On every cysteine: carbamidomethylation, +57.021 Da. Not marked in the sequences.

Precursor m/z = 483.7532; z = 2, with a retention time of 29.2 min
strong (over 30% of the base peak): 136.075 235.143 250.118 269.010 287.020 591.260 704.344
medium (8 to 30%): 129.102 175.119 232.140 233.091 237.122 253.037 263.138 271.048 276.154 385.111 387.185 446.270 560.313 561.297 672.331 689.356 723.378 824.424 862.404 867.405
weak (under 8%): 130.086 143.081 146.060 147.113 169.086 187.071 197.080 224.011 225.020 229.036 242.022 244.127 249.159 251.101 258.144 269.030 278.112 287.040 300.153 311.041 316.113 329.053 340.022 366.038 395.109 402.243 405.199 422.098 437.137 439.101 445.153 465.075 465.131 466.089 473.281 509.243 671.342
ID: AATYSALNR (prob. 85%)
Modified residues: none
Theoretical neutral mass: 965.4930 Da
Intensity explained: 21%
Bonds covered: 6 of 8
Protein's organism: Homo sapiens
Fragment matches:
ion	m/z
immonium Y	136.075
b2	143.081
y1	175.119
b3	244.127
y3	402.243
y4	473.281
y5	560.313
y6	723.378
y7	824.424

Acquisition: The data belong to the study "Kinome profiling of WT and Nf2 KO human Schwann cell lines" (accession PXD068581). organism=Homo sapiens. Sample details: strain: hTERT ipn02.3 2lambda Schwann cell line; material: cultured Schwann cells; genotype: NF2 knockout; clone: NF2 knockout clone 3; medium: DMEM with 10% fetal bovine serum; extract: multiplexed kinase inhibitor bead (MIB) enrichment. Enzyme used for proteolysis: trypsin. Fragmentation by HCD; spectra measured on Q Exactive HF.